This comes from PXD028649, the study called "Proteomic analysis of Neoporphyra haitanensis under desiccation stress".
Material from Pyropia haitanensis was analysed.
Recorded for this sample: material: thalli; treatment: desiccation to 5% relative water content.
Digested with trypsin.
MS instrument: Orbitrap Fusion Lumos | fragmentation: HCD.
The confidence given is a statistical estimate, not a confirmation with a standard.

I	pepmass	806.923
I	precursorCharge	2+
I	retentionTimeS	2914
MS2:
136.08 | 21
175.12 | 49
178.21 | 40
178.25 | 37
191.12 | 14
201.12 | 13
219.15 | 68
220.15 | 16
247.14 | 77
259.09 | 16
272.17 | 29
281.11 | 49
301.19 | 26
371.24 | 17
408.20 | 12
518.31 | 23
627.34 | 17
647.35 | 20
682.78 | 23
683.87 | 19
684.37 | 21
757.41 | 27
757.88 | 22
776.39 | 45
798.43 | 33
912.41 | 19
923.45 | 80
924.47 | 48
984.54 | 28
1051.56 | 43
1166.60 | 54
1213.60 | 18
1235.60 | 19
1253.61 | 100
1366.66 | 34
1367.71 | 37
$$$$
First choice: VFISDKFEEFVPR
Estimated confidence: confident, 99%
Other contenders: none
Modifications: none
Calculated mass: 1611.8297 Da
Cleavages seen: 11 of 12
Source protein: Uncharacterized protein (I4F81_006312, A0ACC3C1M2)
Interpreted peaks:
y1	175.12
y2	272.17
y3	371.24
y4	518.31
y5	647.35
y6	776.39
y7	923.45
y8	1051.56
y9	1166.60
y10	1253.61
y11^2+	683.87
b2	247.14
y10-18	1235.60
a2	219.15
IS internal	201.12
EE internal	259.09
a2 M+1	220.15
y11^2+ M+1	684.37